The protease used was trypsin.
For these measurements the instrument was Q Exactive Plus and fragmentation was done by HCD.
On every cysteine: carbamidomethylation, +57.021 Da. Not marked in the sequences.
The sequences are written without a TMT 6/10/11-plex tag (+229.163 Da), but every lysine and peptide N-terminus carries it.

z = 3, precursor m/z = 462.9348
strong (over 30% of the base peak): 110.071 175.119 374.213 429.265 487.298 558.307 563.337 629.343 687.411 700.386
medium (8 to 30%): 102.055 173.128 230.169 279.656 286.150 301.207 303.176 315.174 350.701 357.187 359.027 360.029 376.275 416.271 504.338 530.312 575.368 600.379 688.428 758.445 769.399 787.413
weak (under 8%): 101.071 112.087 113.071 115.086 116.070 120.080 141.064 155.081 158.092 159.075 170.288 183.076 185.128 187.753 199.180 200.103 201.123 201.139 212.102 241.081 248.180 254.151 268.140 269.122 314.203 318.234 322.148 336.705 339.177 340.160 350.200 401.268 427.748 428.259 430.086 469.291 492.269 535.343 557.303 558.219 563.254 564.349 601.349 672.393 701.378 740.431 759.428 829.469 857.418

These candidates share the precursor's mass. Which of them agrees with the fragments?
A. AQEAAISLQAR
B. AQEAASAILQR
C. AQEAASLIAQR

The answer is C. The b and y ions that match come to 10 for A, 11 for B and 13 for C.

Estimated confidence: secure, 99%
Peak assignments: 558.307: b3, 487.298: y4, 374.213: y3, 629.343: b4, 687.411: y6, 429.265: b2, 175.119: y1, 700.386: b5, 769.399: b6-H2O, 787.413: b6, 600.379: y5, 758.445: y7, 230.169: whole tag, 102.055: Imm-E, 173.128: int(SL-CO), 530.312: a3, 301.207: b1, 286.150: y2-NH3, 303.176: y2, 357.187: y3-NH3, 200.103: int(AQ), 158.092: y1-NH3, 201.123: int(SL), 601.349: a4, 159.075: int(AS), 740.431: y7-H2O, 401.268: a2, 185.128: int(IA), 112.087: Imm-R-NH3, 141.064: int(AS-H2O), 101.071: Imm-Q